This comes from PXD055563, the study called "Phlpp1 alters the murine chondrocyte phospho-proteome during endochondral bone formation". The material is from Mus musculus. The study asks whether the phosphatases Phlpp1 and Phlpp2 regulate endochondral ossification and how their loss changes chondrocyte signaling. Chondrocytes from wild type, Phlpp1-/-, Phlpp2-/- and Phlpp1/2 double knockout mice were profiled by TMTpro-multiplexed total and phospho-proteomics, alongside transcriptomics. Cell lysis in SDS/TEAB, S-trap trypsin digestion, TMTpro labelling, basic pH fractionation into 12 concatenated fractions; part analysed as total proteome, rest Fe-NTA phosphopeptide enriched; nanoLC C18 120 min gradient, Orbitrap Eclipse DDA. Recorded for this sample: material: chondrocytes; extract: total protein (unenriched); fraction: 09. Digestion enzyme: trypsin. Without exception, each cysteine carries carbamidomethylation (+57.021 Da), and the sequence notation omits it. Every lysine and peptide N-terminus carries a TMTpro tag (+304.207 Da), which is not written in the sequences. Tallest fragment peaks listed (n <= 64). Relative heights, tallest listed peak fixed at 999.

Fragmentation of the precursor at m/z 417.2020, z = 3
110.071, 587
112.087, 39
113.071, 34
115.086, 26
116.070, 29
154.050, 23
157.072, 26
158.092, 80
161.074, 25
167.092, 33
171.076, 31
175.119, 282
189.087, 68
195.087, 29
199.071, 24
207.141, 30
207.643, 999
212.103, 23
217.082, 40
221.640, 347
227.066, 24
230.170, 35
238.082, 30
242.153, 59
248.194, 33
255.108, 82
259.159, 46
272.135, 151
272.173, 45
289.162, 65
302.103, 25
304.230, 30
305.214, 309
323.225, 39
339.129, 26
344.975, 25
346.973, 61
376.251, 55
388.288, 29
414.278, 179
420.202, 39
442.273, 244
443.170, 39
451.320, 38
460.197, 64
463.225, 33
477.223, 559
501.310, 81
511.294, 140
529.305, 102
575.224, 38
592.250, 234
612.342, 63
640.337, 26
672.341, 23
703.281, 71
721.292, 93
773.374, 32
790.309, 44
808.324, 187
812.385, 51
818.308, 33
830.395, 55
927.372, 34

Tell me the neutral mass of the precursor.
Applying (m/z − 1.00728) × 3 yields 1248.584 Da.

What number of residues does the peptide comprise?
Length: 8 residues.

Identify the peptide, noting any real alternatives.
HSEDGMNR
Confidence: almost certain

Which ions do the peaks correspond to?
m/z 110.071: immonium H
m/z 112.087: immonium R-NH3
m/z 158.092: y1-NH3
m/z 175.119: y1
m/z 189.087: internal-SE-CO
m/z 199.071: internal-SE-H2O
m/z 217.082: internal-SE
m/z 221.640: b1^2+
m/z 272.135: y2-NH3
m/z 289.162: y2
m/z 305.214: tag ion
m/z 414.278: a1
m/z 420.202: y3
m/z 442.273: b1
m/z 460.197: y4-NH3
m/z 477.223: y4
m/z 501.310: a2
m/z 511.294: b2-H2O
m/z 529.305: b2
m/z 575.224: y5-NH3
m/z 592.250: y5
m/z 640.337: b3-H2O
m/z 703.281: y6-H2O
m/z 721.292: y6
m/z 773.374: b4
m/z 790.309: y7-H2O
m/z 808.324: y7
m/z 812.385: b5-H2O
m/z 830.395: b5

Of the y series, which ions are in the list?
y1, y2, y3, y4, y5, y6 and y7.